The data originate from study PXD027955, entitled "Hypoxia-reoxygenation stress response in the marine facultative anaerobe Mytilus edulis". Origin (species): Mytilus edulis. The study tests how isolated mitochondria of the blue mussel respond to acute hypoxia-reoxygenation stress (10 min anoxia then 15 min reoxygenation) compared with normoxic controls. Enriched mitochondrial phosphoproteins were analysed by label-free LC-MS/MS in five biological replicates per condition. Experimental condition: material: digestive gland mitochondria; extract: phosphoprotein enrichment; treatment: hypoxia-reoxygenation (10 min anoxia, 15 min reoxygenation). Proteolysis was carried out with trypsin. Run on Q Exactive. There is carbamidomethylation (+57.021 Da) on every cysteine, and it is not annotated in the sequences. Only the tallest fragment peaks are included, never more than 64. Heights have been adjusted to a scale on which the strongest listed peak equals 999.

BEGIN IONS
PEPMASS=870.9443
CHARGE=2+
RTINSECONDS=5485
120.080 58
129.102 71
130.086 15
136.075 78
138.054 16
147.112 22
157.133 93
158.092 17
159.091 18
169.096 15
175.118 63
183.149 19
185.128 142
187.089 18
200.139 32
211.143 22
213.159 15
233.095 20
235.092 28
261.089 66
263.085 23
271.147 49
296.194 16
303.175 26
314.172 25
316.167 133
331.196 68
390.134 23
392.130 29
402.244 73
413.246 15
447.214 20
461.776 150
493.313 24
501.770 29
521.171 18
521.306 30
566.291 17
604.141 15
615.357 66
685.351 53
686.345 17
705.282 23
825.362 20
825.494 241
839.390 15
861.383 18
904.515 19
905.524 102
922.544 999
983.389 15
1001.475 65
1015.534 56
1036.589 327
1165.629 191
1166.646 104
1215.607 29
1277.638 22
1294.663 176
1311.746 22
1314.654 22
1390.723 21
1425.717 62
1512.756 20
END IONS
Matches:
1. ALMMEENPPLNVVQR 0.99
Modifications: none
Molecular formula: C74H125N21O23S2
Calculated mass: 1739.8699 Da
Precursor mass error: +2.4 ppm
Backbone bonds with an ion: 11 of 14
Protein match: Ras GTPase-activating-like protein IQGAP1,Ras GTPase-activating-like protein IQGAP3,Ras GTPase-activating-like protein IQGAP2 (MEDL_30399, A0A8S3S8P5)
Protein positions: 648-662
Ions assigned: 175.118 = y1; 303.175 = y2; 402.244 = y3; 615.357 = y5; 825.494 = y7; 413.246 = y7^2+; 922.544 = y8; 461.776 = y8^2+; 1036.589 = y9; 1165.629 = y10; 1294.663 = y11; 1425.717 = y12; 185.128 = b2; 316.167 = b3; 447.214 = b4; 705.282 = b6; 158.092 = y1-NH3; 905.524 = y8-NH3; 1277.638 = y11-NH3; 157.133 = a2; 183.149 = PL-CO internal; 211.143 = PL internal; 233.095 = ME-CO internal; 235.092 = MM-CO internal; 261.089 = ME internal; 263.085 = MM internal; 390.134 = MEE internal; 392.130 = MME internal; 521.171 = MMEE internal; 521.306 = PPLNV internal